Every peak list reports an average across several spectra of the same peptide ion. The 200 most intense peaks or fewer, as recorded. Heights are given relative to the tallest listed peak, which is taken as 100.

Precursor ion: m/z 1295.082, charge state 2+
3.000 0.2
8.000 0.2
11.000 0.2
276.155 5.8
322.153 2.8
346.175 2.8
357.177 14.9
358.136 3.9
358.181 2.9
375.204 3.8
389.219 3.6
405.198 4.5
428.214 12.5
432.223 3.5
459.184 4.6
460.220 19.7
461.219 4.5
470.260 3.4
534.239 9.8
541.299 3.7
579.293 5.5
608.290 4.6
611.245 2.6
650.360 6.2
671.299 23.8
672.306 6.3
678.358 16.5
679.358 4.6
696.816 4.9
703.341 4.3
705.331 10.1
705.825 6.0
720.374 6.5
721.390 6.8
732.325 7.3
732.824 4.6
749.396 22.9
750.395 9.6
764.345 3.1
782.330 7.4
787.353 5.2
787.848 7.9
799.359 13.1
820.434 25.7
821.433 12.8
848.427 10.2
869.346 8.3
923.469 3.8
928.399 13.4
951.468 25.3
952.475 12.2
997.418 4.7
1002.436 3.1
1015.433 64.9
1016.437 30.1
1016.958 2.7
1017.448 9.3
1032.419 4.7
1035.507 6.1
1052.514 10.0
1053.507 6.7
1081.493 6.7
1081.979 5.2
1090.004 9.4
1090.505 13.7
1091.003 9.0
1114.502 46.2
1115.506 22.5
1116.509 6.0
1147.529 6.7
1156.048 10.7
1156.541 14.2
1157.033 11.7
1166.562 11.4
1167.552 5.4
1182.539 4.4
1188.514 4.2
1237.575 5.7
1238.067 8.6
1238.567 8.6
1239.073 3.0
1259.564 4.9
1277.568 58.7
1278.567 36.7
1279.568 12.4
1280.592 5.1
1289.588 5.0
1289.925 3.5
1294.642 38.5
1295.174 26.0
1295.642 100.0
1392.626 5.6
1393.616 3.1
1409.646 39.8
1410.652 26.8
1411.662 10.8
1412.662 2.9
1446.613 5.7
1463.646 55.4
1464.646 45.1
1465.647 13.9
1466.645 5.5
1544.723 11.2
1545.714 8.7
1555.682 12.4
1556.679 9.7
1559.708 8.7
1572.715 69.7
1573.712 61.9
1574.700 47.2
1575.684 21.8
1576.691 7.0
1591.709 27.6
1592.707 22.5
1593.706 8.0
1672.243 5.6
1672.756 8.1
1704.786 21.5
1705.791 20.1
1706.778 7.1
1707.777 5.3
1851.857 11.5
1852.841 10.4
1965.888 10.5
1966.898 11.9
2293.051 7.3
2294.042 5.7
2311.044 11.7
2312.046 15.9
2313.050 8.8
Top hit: DYPTFNFLQWYVSEQHEEEK [secure]
Chemical formula: C120H161N27O38 | Intensity explained: 47% | Cleavages seen: 16 of 19 | Organism: Escherichia coli
Peak annotations: 276.155 = y2, 346.175 = internal PTF, 358.136 = b3-H2O, 375.204 = internal NFL, 389.219 = internal FLQ, 405.198 = y3, 459.184 = b4-H2O, 460.220 = internal PTFN, 461.219 = internal PTFN iso1, 534.239 = y4, 671.299 = y5, 672.306 = y5 iso1, 720.374 = internal PTFNFL, 732.325 = y11^2, 732.824 = y11^2 iso1, 782.330 = y6-NH3, 787.353 = y12-H2O^2, 787.848 = y12-NH3^2, 799.359 = y6, 928.399 = y7, 997.418 = y8-H2O, 1015.433 = y8, 1016.437 = y8 iso1, 1017.448 = y8 iso2, 1114.502 = y9, 1115.506 = y9 iso1, 1116.509 = y9 iso2, 1147.529 = y18-NH3^2, 1156.048 = y18^2, 1156.541 = y18^2 iso1, 1157.033 = y18^2 iso2, 1237.575 = y19^2, 1238.067 = y19^2 iso1, 1238.567 = y19^2 iso2, 1239.073 = y19^2 iso3, 1259.564 = y10-H2O, 1277.568 = y10, 1278.567 = y10 iso1, 1279.568 = y10 iso2, 1280.592 = y10 iso3, 1446.613 = y11-NH3, 1463.646 = y11, 1464.646 = y11 iso1, 1465.647 = y11 iso2, 1466.645 = y11 iso3, 1591.709 = y12, 1592.707 = y12 iso1, 1593.706 = y12 iso2, 1704.786 = y13, 1705.791 = y13 iso1, 1706.778 = y13 iso2, 1707.777 = y13 iso3, 1851.857 = y14, 1852.841 = y14 iso1, 1965.888 = y15, 1966.898 = y15 iso1, 2293.051 = y18-H2O, 2294.042 = y18-H2O iso1

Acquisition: Sample species: Escherichia coli. Spectra were acquired by HCD fragmentation.